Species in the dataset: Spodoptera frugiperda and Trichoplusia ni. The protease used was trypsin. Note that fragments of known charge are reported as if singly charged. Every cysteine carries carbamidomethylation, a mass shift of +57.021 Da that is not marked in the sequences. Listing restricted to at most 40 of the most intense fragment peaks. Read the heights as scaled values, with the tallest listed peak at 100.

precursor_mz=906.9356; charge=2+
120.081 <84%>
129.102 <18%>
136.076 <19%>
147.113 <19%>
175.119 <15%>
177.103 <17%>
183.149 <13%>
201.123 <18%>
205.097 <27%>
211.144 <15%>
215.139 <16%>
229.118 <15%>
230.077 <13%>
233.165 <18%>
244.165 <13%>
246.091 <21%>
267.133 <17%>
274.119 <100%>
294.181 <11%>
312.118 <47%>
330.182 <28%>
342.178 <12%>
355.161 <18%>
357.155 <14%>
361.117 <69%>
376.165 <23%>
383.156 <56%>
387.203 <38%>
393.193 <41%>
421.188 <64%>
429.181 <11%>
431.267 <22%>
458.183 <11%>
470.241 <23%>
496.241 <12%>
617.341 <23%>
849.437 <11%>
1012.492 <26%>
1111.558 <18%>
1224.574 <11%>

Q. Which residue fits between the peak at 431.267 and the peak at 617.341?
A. Peak-to-peak difference 186.074; matches tryptophan (W), residue mass 186.079.

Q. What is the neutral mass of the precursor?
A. 1811.857 Da. Working: subtract the proton mass 1.00728 from the m/z, then multiply by 2.

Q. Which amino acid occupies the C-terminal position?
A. Lysine [K].

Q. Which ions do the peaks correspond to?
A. 129.102 y1-H2O, 136.076 imm Y, 147.113 y1, 246.091 b2, 361.117 b3, 431.267 y4, 617.341 y5, 849.437 y7, 1012.492 y8, 1111.558 y9

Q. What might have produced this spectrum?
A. MNDIDIVYTMWGNLK
Match probability: 99%

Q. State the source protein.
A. Coiled-coil domain-containing protein 25 (SFRICE_000743, A0A2H1WDB8, Spodoptera frugiperda), residues 84 to 98 (other genes whose proteins hold it: 1).